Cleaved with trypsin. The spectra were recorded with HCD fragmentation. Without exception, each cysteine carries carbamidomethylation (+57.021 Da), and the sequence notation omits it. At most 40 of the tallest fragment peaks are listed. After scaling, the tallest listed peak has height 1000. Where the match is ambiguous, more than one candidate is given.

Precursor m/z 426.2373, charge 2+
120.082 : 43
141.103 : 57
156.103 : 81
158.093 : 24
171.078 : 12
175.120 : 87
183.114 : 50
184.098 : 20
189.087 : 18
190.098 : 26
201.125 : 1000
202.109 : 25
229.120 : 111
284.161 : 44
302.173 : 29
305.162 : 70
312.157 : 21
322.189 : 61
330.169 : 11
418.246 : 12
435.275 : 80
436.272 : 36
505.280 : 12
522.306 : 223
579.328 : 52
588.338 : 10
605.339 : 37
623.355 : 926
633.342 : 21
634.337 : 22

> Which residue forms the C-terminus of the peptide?
Arginine, written R.

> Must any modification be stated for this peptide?
None.

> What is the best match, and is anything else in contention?
DITSLFR
Reliability: high, 99%

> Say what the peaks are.
120.082 [imm F] | 158.093 [y1-NH3] | 171.078 [int(TS-H2O)] | 175.120 [y1] | 189.087 [int(TS)] | 201.125 [a2] | 229.120 [b2] | 302.173 [a3] | 305.162 [y2-NH3] | 312.157 [b3-H2O] | 322.189 [y2] | 330.169 [b3] | 418.246 [y3-NH3] | 435.275 [y3] | 505.280 [y4-NH3] | 522.306 [y4] | 605.339 [y5-H2O] | 623.355 [y5]

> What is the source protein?
Phosphoinositide 3-kinase regulatory subunit 4 (PIK3R4, Q99570), residues 737 to 743.

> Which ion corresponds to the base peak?
m/z 201.125 = a2; the first 2 residues (DI), charge 1+, minus CO.

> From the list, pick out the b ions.
b2 and b3.

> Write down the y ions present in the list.
y1, y2, y3, y4 and y5.